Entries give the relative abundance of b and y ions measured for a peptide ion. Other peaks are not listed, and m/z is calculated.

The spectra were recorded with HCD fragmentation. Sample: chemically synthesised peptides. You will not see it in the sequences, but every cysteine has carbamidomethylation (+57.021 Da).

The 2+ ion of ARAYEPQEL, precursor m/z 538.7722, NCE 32
m_z: 132.102 | rel: 0.136 | ion: y(1)
m_z: 228.146 | rel: 0.019 | ion: b(2)
m_z: 261.145 | rel: 0.020 | ion: y(2)
m_z: 296.148 | rel: 0.026 | ion: b(5)^2+
m_z: 299.183 | rel: 0.015 | ion: b(3)
m_z: 344.674 | rel: 0.062 | ion: b(6)^2+
m_z: 389.203 | rel: 0.009 | ion: y(3)
m_z: 408.704 | rel: 0.038 | ion: b(7)^2+
m_z: 462.246 | rel: 0.131 | ion: b(4)
m_z: 473.225 | rel: 0.062 | ion: b(8)^2+
m_z: 486.256 | rel: 0.062 | ion: y(4)
m_z: 591.289 | rel: 1.000 | ion: b(5)
m_z: 688.341 | rel: 0.091 | ion: b(6)
m_z: 816.400 | rel: 0.488 | ion: b(7)
m_z: 945.442 | rel: 0.158 | ion: b(8)

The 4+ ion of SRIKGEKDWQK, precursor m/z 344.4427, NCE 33
m_z: 147.113 | rel: 0.170 | ion: y(1)
m_z: 244.140 | rel: 1.000 | ion: b(2)
m_z: 271.674 | rel: 0.067 | ion: b(5)^2+
m_z: 275.171 | rel: 0.066 | ion: y(2)
m_z: 305.507 | rel: 0.031 | ion: b(8)^3+
m_z: 336.195 | rel: 0.050 | ion: b(6)^2+
m_z: 352.690 | rel: 0.032 | ion: y(5)^2+
m_z: 357.224 | rel: 0.219 | ion: b(3)
m_z: 367.533 | rel: 0.027 | ion: b(9)^3+
m_z: 400.243 | rel: 0.091 | ion: b(7)^2+
m_z: 410.219 | rel: 0.009 | ion: b(10)^3+
m_z: 445.722 | rel: 0.076 | ion: y(7)^2+
m_z: 457.756 | rel: 0.071 | ion: b(8)^2+
m_z: 461.251 | rel: 0.107 | ion: y(3)
m_z: 485.319 | rel: 0.146 | ion: b(4)
m_z: 509.769 | rel: 0.012 | ion: y(8)^2+
m_z: 542.341 | rel: 0.029 | ion: b(5)
m_z: 550.796 | rel: 0.060 | ion: b(9)^2+
m_z: 576.278 | rel: 0.143 | ion: y(4)
m_z: 671.383 | rel: 0.105 | ion: b(6)
m_z: 704.373 | rel: 0.071 | ion: y(5)
m_z: 799.478 | rel: 0.029 | ion: b(7)
m_z: 833.415 | rel: 0.008 | ion: y(6)
m_z: 890.437 | rel: 0.011 | ion: y(7)
m_z: 914.505 | rel: 0.035 | ion: b(8)

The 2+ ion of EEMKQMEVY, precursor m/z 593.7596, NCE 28
m_z: 182.081 | rel: 1.000 | ion: y(1)
m_z: 259.092 | rel: 0.117 | ion: b(2)
m_z: 281.150 | rel: 0.318 | ion: y(2)
m_z: 390.133 | rel: 0.027 | ion: b(3)
m_z: 410.192 | rel: 0.009 | ion: y(3)
m_z: 453.688 | rel: 0.075 | ion: b(7)^2+
m_z: 464.717 | rel: 0.004 | ion: y(7)^2+
m_z: 503.223 | rel: 0.012 | ion: b(8)^2+
m_z: 518.228 | rel: 0.044 | ion: b(4)
m_z: 541.233 | rel: 0.005 | ion: y(4)
m_z: 646.286 | rel: 0.063 | ion: b(5)
m_z: 669.291 | rel: 0.007 | ion: y(5)
m_z: 777.327 | rel: 0.099 | ion: b(6)
m_z: 797.386 | rel: 0.060 | ion: y(6)
m_z: 906.370 | rel: 0.488 | ion: b(7)
m_z: 928.427 | rel: 0.081 | ion: y(7)
m_z: 1005.438 | rel: 0.195 | ion: b(8)
m_z: 1057.469 | rel: 0.007 | ion: y(8)

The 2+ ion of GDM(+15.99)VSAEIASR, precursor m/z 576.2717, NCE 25
m_z: 173.056 | rel: 0.005 | ion: b(2)
m_z: 175.119 | rel: 0.015 | ion: y(1)
m_z: 262.151 | rel: 0.071 | ion: y(2)
m_z: 320.091 | rel: 0.578 | ion: b(3)
m_z: 333.188 | rel: 0.135 | ion: y(3)
m_z: 416.730 | rel: 0.001 | ion: y(8)^2+
m_z: 419.159 | rel: 0.142 | ion: b(4)
m_z: 446.272 | rel: 0.105 | ion: y(4)
m_z: 490.247 | rel: 0.186 | ion: y(9)^2+
m_z: 506.192 | rel: 0.070 | ion: b(5)
m_z: 547.761 | rel: 0.015 | ion: y(10)^2+
m_z: 575.315 | rel: 0.168 | ion: y(5)
m_z: 577.229 | rel: 0.028 | ion: b(6)
m_z: 646.352 | rel: 0.276 | ion: y(6)
m_z: 706.271 | rel: 0.028 | ion: b(7)
m_z: 733.384 | rel: 1.000 | ion: y(7)
m_z: 819.355 | rel: 0.023 | ion: b(8)
m_z: 832.452 | rel: 0.303 | ion: y(8)
m_z: 890.392 | rel: 0.015 | ion: b(9)
m_z: 977.424 | rel: 0.003 | ion: b(10)
m_z: 979.488 | rel: 0.009 | ion: y(9)

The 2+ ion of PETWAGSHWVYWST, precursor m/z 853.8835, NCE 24
m_z: 120.066 | rel: 0.026 | ion: y(1)
m_z: 207.098 | rel: 0.171 | ion: y(2)
m_z: 227.103 | rel: 0.208 | ion: b(2)
m_z: 328.150 | rel: 0.175 | ion: b(3)
m_z: 393.177 | rel: 0.254 | ion: y(3)
m_z: 514.230 | rel: 0.045 | ion: b(4)
m_z: 526.733 | rel: 0.104 | ion: b(9)^2+
m_z: 556.240 | rel: 0.176 | ion: y(4)
m_z: 576.267 | rel: 0.228 | ion: b(10)^2+
m_z: 585.267 | rel: 0.064 | ion: b(5)
m_z: 642.288 | rel: 0.014 | ion: b(6)
m_z: 655.309 | rel: 0.011 | ion: y(5)
m_z: 657.799 | rel: 0.635 | ion: b(11)^2+
m_z: 729.320 | rel: 0.035 | ion: b(7)
m_z: 750.838 | rel: 0.762 | ion: b(12)^2+
m_z: 794.354 | rel: 0.637 | ion: b(13)^2+
m_z: 841.388 | rel: 0.030 | ion: y(6)
m_z: 866.379 | rel: 0.122 | ion: b(8)
m_z: 978.447 | rel: 0.042 | ion: y(7)
m_z: 1052.458 | rel: 0.176 | ion: b(9)
m_z: 1065.479 | rel: 0.016 | ion: y(8)
m_z: 1122.500 | rel: 0.104 | ion: y(9)
m_z: 1151.527 | rel: 0.822 | ion: b(10)
m_z: 1193.537 | rel: 0.121 | ion: y(10)
m_z: 1314.590 | rel: 1.000 | ion: b(11)
m_z: 1379.617 | rel: 0.088 | ion: y(11)
m_z: 1480.664 | rel: 0.145 | ion: y(12)
m_z: 1500.670 | rel: 0.212 | ion: b(12)
m_z: 1609.707 | rel: 0.010 | ion: y(13)

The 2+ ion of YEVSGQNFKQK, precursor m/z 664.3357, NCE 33
m_z: 147.113 | rel: 0.092 | ion: y(1)
m_z: 275.171 | rel: 0.078 | ion: y(2)
m_z: 293.113 | rel: 1.000 | ion: b(2)
m_z: 392.182 | rel: 0.097 | ion: b(3)
m_z: 396.722 | rel: 0.008 | ion: y(6)^2+
m_z: 403.266 | rel: 0.106 | ion: y(3)
m_z: 425.233 | rel: 0.054 | ion: y(7)^2+
m_z: 468.749 | rel: 0.131 | ion: y(8)^2+
m_z: 479.214 | rel: 0.020 | ion: b(4)
m_z: 518.283 | rel: 0.262 | ion: y(9)^2+
m_z: 550.335 | rel: 0.068 | ion: y(4)
m_z: 582.804 | rel: 0.079 | ion: y(10)^2+
m_z: 591.283 | rel: 0.011 | ion: b(10)^2+
m_z: 792.436 | rel: 0.034 | ion: y(6)
m_z: 849.458 | rel: 0.251 | ion: y(7)
m_z: 925.405 | rel: 0.013 | ion: b(8)
m_z: 936.490 | rel: 0.580 | ion: y(8)
m_z: 1035.558 | rel: 0.368 | ion: y(9)
m_z: 1053.500 | rel: 0.010 | ion: b(9)
m_z: 1164.601 | rel: 0.059 | ion: y(10)
m_z: 1181.559 | rel: 0.016 | ion: b(10)

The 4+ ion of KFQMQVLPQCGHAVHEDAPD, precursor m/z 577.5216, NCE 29
m_z: 134.045 | rel: 0.131 | ion: y(1)
m_z: 231.098 | rel: 0.613 | ion: y(2)
m_z: 302.135 | rel: 0.073 | ion: y(3)
m_z: 332.168 | rel: 0.188 | ion: b(5)^2+
m_z: 381.702 | rel: 0.059 | ion: b(6)^2+
m_z: 404.229 | rel: 0.075 | ion: b(3)
m_z: 478.202 | rel: 0.035 | ion: y(13)^3+
m_z: 535.270 | rel: 0.127 | ion: b(4)
m_z: 546.204 | rel: 0.028 | ion: y(5)
m_z: 663.328 | rel: 0.326 | ion: b(5)
m_z: 668.273 | rel: 0.015 | ion: y(12)^2+
m_z: 669.317 | rel: 0.065 | ion: b(17)^3+
m_z: 683.263 | rel: 0.058 | ion: y(6)
m_z: 692.996 | rel: 0.040 | ion: b(18)^3+
m_z: 716.799 | rel: 1.000 | ion: y(13)^2+
m_z: 762.397 | rel: 0.591 | ion: b(6)
m_z: 773.341 | rel: 0.094 | ion: y(14)^2+
m_z: 782.332 | rel: 0.019 | ion: y(7)
m_z: 822.875 | rel: 0.036 | ion: y(15)^2+
m_z: 853.369 | rel: 0.014 | ion: y(8)
m_z: 875.481 | rel: 0.046 | ion: b(7)
m_z: 1207.480 | rel: 0.029 | ion: y(11)

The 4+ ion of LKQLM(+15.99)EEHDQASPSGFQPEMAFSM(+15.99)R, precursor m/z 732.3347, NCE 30
m_z: 175.119 | rel: 0.062 | ion: y(1)
m_z: 205.097 | rel: 0.051 | ion: y(3)^2+
m_z: 242.186 | rel: 0.071 | ion: b(2)
m_z: 322.154 | rel: 0.028 | ion: y(2)
m_z: 370.245 | rel: 0.054 | ion: b(3)
m_z: 379.670 | rel: 0.022 | ion: y(6)^2+
m_z: 409.186 | rel: 0.130 | ion: y(3)
m_z: 476.226 | rel: 0.029 | ion: b(12)^3+
m_z: 483.329 | rel: 0.018 | ion: b(4)
m_z: 492.717 | rel: 0.761 | ion: y(8)^2+
m_z: 556.255 | rel: 0.306 | ion: y(4)
m_z: 570.771 | rel: 0.022 | ion: b(9)^2+
m_z: 605.617 | rel: 0.019 | ion: b(16)^3+
m_z: 627.292 | rel: 0.349 | ion: y(5)
m_z: 630.364 | rel: 0.020 | ion: b(5)
m_z: 634.801 | rel: 0.072 | ion: b(10)^2+
m_z: 670.319 | rel: 0.191 | ion: b(11)^2+
m_z: 713.835 | rel: 0.605 | ion: b(12)^2+
m_z: 758.332 | rel: 0.408 | ion: y(6)
m_z: 762.362 | rel: 0.053 | ion: b(13)^2+
m_z: 805.878 | rel: 0.143 | ion: b(14)^2+
m_z: 834.388 | rel: 0.969 | ion: b(15)^2+
m_z: 887.375 | rel: 0.146 | ion: y(7)
m_z: 907.923 | rel: 0.298 | ion: b(16)^2+
m_z: 971.952 | rel: 0.314 | ion: b(17)^2+
m_z: 984.428 | rel: 1.000 | ion: y(8)
m_z: 1025.508 | rel: 0.023 | ion: b(8)
m_z: 1085.000 | rel: 0.040 | ion: b(19)^2+
m_z: 1140.535 | rel: 0.036 | ion: b(9)
m_z: 1268.594 | rel: 0.025 | ion: b(10)
m_z: 1339.631 | rel: 0.057 | ion: b(11)
m_z: 1426.663 | rel: 0.115 | ion: b(12)

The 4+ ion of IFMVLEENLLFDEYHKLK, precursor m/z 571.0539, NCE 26
m_z: 147.113 | rel: 0.051 | ion: y(1)
m_z: 260.197 | rel: 0.043 | ion: y(2)
m_z: 261.160 | rel: 0.595 | ion: b(2)
m_z: 360.522 | rel: 0.009 | ion: y(8)^3+
m_z: 388.292 | rel: 0.034 | ion: y(3)
m_z: 392.200 | rel: 0.221 | ion: b(3)
m_z: 398.217 | rel: 0.043 | ion: y(9)^3+
m_z: 409.232 | rel: 0.034 | ion: y(6)^2+
m_z: 435.912 | rel: 0.011 | ion: y(10)^3+
m_z: 466.745 | rel: 0.136 | ion: y(7)^2+
m_z: 491.269 | rel: 0.312 | ion: b(4)
m_z: 525.351 | rel: 0.041 | ion: y(4)
m_z: 540.280 | rel: 0.822 | ion: y(8)^2+
m_z: 596.822 | rel: 1.000 | ion: y(9)^2+
m_z: 604.353 | rel: 0.134 | ion: b(5)
m_z: 653.364 | rel: 0.280 | ion: y(10)^2+
m_z: 674.352 | rel: 0.031 | ion: y(16)^3+
m_z: 674.673 | rel: 0.017 | ion: b(16)^3+
m_z: 688.414 | rel: 0.043 | ion: y(5)
m_z: 710.385 | rel: 0.239 | ion: y(11)^2+
m_z: 733.395 | rel: 0.118 | ion: b(6)
m_z: 774.906 | rel: 0.197 | ion: y(12)^2+
m_z: 817.457 | rel: 0.057 | ion: y(6)
m_z: 839.428 | rel: 0.150 | ion: y(13)^2+
m_z: 862.438 | rel: 0.047 | ion: b(7)
m_z: 895.970 | rel: 0.208 | ion: y(14)^2+
m_z: 932.484 | rel: 0.102 | ion: y(7)
m_z: 945.504 | rel: 0.092 | ion: y(15)^2+
m_z: 976.481 | rel: 0.141 | ion: b(8)
m_z: 1079.552 | rel: 0.074 | ion: y(8)
m_z: 1089.565 | rel: 0.046 | ion: b(9)
m_z: 1192.636 | rel: 0.019 | ion: y(9)

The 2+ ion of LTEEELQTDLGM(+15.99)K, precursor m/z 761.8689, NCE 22
m_z: 147.113 | rel: 0.453 | ion: y(1)
m_z: 215.139 | rel: 0.522 | ion: b(2)
m_z: 294.148 | rel: 0.121 | ion: y(2)
m_z: 351.170 | rel: 0.473 | ion: y(3)
m_z: 464.254 | rel: 0.156 | ion: y(4)
m_z: 473.224 | rel: 0.352 | ion: b(4)
m_z: 602.267 | rel: 0.449 | ion: b(5)
m_z: 654.803 | rel: 0.349 | ion: y(11)^2+
m_z: 680.328 | rel: 1.000 | ion: y(6)
m_z: 705.327 | rel: 0.419 | ion: y(12)^2+
m_z: 715.351 | rel: 0.385 | ion: b(6)
m_z: 808.387 | rel: 0.830 | ion: y(7)
m_z: 843.409 | rel: 0.191 | ion: b(7)
m_z: 921.471 | rel: 0.680 | ion: y(8)
m_z: 1050.514 | rel: 0.485 | ion: y(9)
m_z: 1059.484 | rel: 0.448 | ion: b(9)
m_z: 1179.556 | rel: 0.408 | ion: y(10)
m_z: 1308.599 | rel: 0.376 | ion: y(11)
m_z: 1376.625 | rel: 0.099 | ion: b(12)

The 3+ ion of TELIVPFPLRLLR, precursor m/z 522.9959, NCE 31
m_z: 175.119 | rel: 0.042 | ion: y(1)
m_z: 231.098 | rel: 0.424 | ion: b(2)
m_z: 344.182 | rel: 0.156 | ion: b(3)
m_z: 384.266 | rel: 0.018 | ion: y(6)^2+
m_z: 401.287 | rel: 0.002 | ion: y(3)
m_z: 457.266 | rel: 0.033 | ion: b(4)
m_z: 457.800 | rel: 0.008 | ion: y(7)^2+
m_z: 506.327 | rel: 0.638 | ion: y(8)^2+
m_z: 555.861 | rel: 0.550 | ion: y(9)^2+
m_z: 612.403 | rel: 0.604 | ion: y(10)^2+
m_z: 668.945 | rel: 1.000 | ion: y(11)^2+
m_z: 733.466 | rel: 0.056 | ion: y(12)^2+
m_z: 767.525 | rel: 0.011 | ion: y(6)
m_z: 914.593 | rel: 0.002 | ion: y(7)
m_z: 1011.646 | rel: 0.040 | ion: y(8)

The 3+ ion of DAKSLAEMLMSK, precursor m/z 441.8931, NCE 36
m_z: 147.113 | rel: 0.407 | ion: y(1)
m_z: 187.071 | rel: 0.036 | ion: b(2)
m_z: 234.145 | rel: 1.000 | ion: y(2)
m_z: 258.145 | rel: 0.034 | ion: b(5)^2+
m_z: 315.166 | rel: 0.097 | ion: b(3)
m_z: 365.185 | rel: 0.614 | ion: y(3)
m_z: 402.198 | rel: 0.197 | ion: b(4)
m_z: 478.269 | rel: 0.455 | ion: y(4)
m_z: 515.282 | rel: 0.169 | ion: b(5)
m_z: 586.320 | rel: 0.204 | ion: b(6)
m_z: 609.310 | rel: 0.217 | ion: y(5)
m_z: 715.362 | rel: 0.143 | ion: b(7)
m_z: 738.352 | rel: 0.048 | ion: y(6)

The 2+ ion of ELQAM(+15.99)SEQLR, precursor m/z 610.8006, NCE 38
m_z: 175.119 | rel: 0.376 | ion: y(1)
m_z: 243.134 | rel: 0.090 | ion: b(2)
m_z: 288.203 | rel: 0.198 | ion: y(2)
m_z: 371.193 | rel: 0.096 | ion: b(3)
m_z: 390.189 | rel: 0.023 | ion: y(6)^2+
m_z: 416.262 | rel: 0.367 | ion: y(3)
m_z: 425.708 | rel: 0.007 | ion: y(7)^2+
m_z: 442.230 | rel: 0.029 | ion: b(4)
m_z: 545.304 | rel: 0.286 | ion: y(4)
m_z: 632.336 | rel: 1.000 | ion: y(5)
m_z: 676.297 | rel: 0.004 | ion: b(6)
m_z: 779.372 | rel: 0.275 | ion: y(6)
m_z: 850.409 | rel: 0.347 | ion: y(7)
m_z: 978.467 | rel: 0.100 | ion: y(8)

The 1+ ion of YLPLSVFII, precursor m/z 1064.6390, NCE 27
m_z: 277.155 | rel: 0.348 | ion: b(2)
m_z: 374.207 | rel: 0.377 | ion: b(3)
m_z: 487.292 | rel: 0.219 | ion: b(4)
m_z: 574.324 | rel: 0.279 | ion: b(5)
m_z: 673.392 | rel: 0.342 | ion: b(6)
m_z: 788.492 | rel: 1.000 | ion: y(7)
m_z: 820.460 | rel: 0.948 | ion: b(7)